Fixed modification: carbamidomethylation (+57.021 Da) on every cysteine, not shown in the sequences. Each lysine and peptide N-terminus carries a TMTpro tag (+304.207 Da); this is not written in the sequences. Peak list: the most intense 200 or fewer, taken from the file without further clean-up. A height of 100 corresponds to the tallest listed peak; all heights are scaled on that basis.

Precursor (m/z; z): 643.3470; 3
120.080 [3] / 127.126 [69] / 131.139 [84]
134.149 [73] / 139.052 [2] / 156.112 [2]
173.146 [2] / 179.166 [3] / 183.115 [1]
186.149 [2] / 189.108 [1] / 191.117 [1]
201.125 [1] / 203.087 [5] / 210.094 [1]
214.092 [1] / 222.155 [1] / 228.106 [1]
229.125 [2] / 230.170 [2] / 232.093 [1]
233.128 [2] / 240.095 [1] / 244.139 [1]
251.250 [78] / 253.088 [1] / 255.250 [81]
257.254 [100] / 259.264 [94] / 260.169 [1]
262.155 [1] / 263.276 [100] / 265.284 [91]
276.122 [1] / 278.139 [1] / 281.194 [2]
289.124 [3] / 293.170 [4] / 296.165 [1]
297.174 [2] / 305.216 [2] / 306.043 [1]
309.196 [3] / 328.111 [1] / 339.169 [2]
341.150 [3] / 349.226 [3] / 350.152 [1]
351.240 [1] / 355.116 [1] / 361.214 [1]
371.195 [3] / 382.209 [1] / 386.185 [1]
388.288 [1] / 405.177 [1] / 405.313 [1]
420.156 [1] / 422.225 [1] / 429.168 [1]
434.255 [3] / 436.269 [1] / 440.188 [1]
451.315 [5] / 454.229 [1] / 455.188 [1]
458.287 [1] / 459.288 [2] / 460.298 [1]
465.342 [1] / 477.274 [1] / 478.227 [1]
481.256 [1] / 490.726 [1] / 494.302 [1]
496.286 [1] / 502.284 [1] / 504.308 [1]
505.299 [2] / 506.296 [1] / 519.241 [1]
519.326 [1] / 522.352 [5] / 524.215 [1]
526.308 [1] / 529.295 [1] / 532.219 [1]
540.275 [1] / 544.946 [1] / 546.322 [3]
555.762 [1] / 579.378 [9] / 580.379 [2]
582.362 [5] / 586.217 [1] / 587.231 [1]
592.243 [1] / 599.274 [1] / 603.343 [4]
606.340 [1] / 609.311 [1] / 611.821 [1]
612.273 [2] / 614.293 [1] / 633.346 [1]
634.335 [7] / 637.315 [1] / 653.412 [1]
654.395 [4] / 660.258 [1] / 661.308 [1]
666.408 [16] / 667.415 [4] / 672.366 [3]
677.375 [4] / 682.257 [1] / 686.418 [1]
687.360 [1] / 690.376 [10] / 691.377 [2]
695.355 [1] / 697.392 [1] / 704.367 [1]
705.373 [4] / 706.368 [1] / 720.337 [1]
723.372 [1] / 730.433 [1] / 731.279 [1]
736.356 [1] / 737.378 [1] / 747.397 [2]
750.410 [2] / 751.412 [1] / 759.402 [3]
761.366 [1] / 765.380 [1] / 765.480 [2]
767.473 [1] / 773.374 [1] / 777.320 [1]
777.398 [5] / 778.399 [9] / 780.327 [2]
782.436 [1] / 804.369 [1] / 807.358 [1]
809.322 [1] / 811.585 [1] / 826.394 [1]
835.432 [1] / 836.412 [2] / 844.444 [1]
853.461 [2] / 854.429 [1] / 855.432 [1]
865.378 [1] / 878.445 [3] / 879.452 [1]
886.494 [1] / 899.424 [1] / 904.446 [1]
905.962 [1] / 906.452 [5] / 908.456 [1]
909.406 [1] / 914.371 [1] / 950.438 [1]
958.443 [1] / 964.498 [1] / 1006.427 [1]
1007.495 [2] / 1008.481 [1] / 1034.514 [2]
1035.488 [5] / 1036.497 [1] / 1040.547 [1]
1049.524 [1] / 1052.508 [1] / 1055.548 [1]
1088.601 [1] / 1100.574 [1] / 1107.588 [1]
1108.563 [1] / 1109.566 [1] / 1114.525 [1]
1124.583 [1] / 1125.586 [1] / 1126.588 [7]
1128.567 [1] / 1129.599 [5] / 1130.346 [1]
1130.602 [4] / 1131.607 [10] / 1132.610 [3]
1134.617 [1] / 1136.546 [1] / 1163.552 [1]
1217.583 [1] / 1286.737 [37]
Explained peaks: 127.126 (reporter ion), 131.139 (reporter ion), 134.149 (reporter ion), 305.216 (tag ion), 451.315 (y1), 459.288 (b2), 522.352 (y2), 546.322 (b3), 579.378 (y3), 580.379 (y3 M+1), 603.343 (b4), 666.408 (y4), 667.415 (y4 M+1), 672.366 (b5-H2O), 690.376 (b5), 691.377 (b5 M+1), 759.402 (b6-H2O), 765.480 (y5), 777.398 (b6), 906.452 (b7), 1007.495 (a8), 1035.488 (b8), 1036.497 (b8 M+1), 1134.617 (y8-NH3), 1163.552 (b9)
Putative peptide: PGSGSSEEQVSGAK
Confidence: 90%
PTMs: only the fixed ones
Observed mass: 1927.019 Da
Residues whose order the peaks leave open: P1-G2

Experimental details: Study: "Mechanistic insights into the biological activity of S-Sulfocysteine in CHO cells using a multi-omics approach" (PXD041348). The sample originates from Cricetulus griseus. The sample: run type: fraction series; strain: CHO-K1 GS; material: cells; extract: tryptic peptides, high pH reversed-phase fraction; fraction: fraction 1. Proteins were subjected to digestion with trypsin. Instrument = timsTOF Pro.